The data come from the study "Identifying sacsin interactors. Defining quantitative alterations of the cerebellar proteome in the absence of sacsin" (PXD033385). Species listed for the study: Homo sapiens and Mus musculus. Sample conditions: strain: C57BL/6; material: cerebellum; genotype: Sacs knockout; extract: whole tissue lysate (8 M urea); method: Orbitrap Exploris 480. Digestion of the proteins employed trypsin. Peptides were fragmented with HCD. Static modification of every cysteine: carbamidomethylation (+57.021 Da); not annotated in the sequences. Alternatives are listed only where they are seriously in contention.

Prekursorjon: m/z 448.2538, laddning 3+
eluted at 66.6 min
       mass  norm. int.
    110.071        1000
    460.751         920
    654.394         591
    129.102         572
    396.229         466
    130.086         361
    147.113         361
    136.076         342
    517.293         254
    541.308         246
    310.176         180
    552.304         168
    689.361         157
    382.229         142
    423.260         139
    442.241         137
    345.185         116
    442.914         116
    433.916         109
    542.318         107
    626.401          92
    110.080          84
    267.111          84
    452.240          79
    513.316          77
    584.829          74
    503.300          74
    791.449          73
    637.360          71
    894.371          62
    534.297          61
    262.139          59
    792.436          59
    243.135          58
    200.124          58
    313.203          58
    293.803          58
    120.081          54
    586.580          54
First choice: [Carbamyl]-LREVLHELYK 85%
PTMs: carbamylation on the N-terminus; Formula: C61H99N17O17; Monoisotopic mass: 1341.7405 Da; Mass error: -0.7 ppm; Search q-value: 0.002; Precursor neutral mass: 1341.740 Da; Residues whose order the peaks leave open: L1-E3
Ion assignments:
imm. H: 110.071
b7^2+: 460.751
b5: 654.394
a1: 129.102
b6^2+: 396.229
y1-17: 130.086
y1: 147.113
imm. Y: 136.076
b8^2+: 517.293
b4: 541.308
y2: 310.176
y4: 552.304
y5: 689.361
y3: 423.260
b3: 442.241
y5^2+: 345.185
a5: 626.401
HE internal: 267.111
b7-17^2+: 452.240
a4: 513.316
y9-18^2+: 584.829
b6: 791.449
b5-17: 637.360
y4-18: 534.297
EL internal: 243.135